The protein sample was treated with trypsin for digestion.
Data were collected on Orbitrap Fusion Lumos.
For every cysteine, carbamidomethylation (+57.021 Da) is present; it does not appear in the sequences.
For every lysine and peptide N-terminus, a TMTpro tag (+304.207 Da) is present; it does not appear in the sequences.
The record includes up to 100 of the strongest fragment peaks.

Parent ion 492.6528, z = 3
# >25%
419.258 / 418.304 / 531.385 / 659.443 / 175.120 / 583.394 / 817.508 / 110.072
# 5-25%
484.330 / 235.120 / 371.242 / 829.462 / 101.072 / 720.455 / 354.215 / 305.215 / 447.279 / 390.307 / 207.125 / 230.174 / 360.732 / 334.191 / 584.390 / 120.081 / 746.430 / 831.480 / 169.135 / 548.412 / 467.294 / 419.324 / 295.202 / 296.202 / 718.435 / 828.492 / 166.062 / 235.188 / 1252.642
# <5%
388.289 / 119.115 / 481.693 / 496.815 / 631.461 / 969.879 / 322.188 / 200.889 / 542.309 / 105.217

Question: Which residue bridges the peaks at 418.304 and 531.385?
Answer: The step is 113.081; leucine or isoleucine (L/I) has residue mass 113.084 and matches it.

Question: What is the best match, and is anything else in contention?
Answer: {"ILQPHVIPVR": 0.99}

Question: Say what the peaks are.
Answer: 418.304 (b1), 531.385 (b2), 659.443 (b3), 175.120 (y1), 583.394 (y5), 817.508 (y7), 110.072 (immonium H), 484.330 (y4), 235.120 (internal PH), 371.242 (y3), 101.072 (immonium Q), 720.455 (y6), 354.215 (y3-NH3), 305.215 (whole tag), 447.279 (b5++), 390.307 (a1), 207.125 (internal PH-CO), 360.732 (y6++), 334.191 (internal PHV), 467.294 (y4-NH3), 496.815 (b6++)

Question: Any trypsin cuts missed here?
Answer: Missed sites: 0.